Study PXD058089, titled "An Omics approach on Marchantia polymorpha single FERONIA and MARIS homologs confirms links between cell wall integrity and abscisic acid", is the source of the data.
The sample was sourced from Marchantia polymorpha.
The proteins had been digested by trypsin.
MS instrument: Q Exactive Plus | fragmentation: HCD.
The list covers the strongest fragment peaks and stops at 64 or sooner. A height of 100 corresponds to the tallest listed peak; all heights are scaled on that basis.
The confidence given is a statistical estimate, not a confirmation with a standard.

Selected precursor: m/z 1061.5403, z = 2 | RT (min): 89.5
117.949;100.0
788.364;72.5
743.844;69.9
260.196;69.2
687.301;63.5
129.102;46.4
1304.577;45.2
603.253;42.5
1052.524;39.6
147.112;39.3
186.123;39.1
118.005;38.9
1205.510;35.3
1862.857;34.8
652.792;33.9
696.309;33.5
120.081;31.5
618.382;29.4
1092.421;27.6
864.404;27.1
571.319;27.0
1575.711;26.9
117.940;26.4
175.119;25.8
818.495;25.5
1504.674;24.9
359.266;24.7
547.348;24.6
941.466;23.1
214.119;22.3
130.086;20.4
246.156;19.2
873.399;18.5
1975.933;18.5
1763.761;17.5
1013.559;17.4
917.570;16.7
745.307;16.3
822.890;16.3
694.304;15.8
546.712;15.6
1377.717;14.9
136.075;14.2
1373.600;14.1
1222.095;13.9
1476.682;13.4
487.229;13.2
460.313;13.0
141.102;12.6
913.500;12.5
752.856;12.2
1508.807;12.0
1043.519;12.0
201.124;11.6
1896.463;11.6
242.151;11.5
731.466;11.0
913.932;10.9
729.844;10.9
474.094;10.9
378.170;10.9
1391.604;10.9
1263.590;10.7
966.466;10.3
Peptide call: SRNEEESMEIVSLASTVLK
Confidence: 99%
Other candidates: nothing close
Molecular formula: C88H152N24O34S | Monoisotopic mass: 2121.0623 Da | Precursor error: +1.7 ppm | Backbone bonds with an ion: 12 of 18 | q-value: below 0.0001 | Precursor neutral mass: 2121.066 Da | Order not fixed by the main ion series: S1-E4, S7-E9
Peaks accounted for: 129.102 [y1-H2O]; 130.086 [y1-NH3]; 147.112 [y1]; 201.124 [internal SL]; 260.196 [y2]; 359.266 [y3]; 460.313 [y4]; 487.229 [b4]; 546.712 [b9²⁺]; 547.348 [y5]; 603.253 [b10²⁺]; 618.382 [y6]; 652.792 [b11²⁺]; 687.301 [b12-H2O²⁺]; 696.309 [b12²⁺]; 731.466 [y7]; 743.844 [b13-H2O²⁺]; 745.307 [b6]; 752.856 [b13²⁺]; 788.364 [b14²⁺]; 818.495 [y8]; 822.890 [b15-H2O²⁺]; 873.399 [b16-H2O²⁺]; 917.570 [y9]; 1052.524 [precursor-H2O²⁺]; 1092.421 [b9]; 1205.510 [b10]; 1304.577 [b11]; 1373.600 [b12-H2O]; 1391.604 [b12]; 1504.674 [b13]; 1575.711 [b14]; 1862.857 [b17]; 1975.933 [b18]